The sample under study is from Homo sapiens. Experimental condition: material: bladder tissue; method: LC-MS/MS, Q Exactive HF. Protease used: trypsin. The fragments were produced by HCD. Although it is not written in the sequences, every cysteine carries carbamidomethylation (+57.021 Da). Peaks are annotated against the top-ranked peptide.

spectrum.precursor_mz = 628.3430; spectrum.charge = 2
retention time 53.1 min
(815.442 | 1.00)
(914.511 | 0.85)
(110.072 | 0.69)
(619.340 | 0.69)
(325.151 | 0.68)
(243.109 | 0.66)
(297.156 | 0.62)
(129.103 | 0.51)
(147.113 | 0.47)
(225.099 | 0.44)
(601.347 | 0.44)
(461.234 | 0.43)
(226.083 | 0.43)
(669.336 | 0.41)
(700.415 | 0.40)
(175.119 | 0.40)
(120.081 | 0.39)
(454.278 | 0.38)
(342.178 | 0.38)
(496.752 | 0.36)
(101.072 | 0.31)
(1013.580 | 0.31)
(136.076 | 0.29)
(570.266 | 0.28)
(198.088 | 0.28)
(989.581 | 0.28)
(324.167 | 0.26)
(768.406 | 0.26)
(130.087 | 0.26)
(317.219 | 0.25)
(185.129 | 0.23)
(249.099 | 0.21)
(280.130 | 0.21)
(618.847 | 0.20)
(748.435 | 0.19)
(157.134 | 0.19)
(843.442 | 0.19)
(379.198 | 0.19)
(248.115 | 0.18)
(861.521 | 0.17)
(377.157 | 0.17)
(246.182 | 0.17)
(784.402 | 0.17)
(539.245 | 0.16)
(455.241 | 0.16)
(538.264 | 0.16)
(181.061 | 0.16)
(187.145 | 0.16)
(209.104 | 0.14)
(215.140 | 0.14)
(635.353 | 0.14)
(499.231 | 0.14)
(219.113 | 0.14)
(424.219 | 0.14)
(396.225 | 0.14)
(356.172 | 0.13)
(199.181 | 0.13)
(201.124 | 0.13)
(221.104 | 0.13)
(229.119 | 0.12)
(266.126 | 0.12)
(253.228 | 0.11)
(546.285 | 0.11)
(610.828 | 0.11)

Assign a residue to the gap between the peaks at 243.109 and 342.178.
Gap: 99.069 | Match: valine (V) | Residue mass: 99.068

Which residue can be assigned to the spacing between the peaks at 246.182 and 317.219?
Measured gap 71.037 versus residue mass 71.037: a match to alanine (A).

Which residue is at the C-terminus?
Lysine, written K.

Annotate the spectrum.
y1 +K 147.113, y2 +V 246.182, y3 +A 317.219, y4 +H 454.278, y5 +F 601.347, y6 +V 700.415, y7 +D 815.442, y8 +V 914.511, y9 +V 1013.580, b2 +QN 243.109, b3 +V 342.178, y1-H2O 129.103, y1-NH3 130.087, b2-H2O 225.099, b2-NH3 226.083, b3-H2O 324.167, b3-NH3 325.151, b4-NH3 424.219, b5-H2O 538.264, b5-NH3 539.245, b7-H2O 784.402, b8-H2O(2+) 461.234, b9-H2O(2+) 496.752, b10-H2O(2+) 546.285, a1 101.072, precursor-H2O(2+) 619.340, internal-HA 209.104, internal-FHA 356.172, internal-VFHA 455.241, internal-DVFH 499.231, immonium H 110.072, immonium F 120.081

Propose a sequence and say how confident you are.
QNVVDVFHAVK - 99%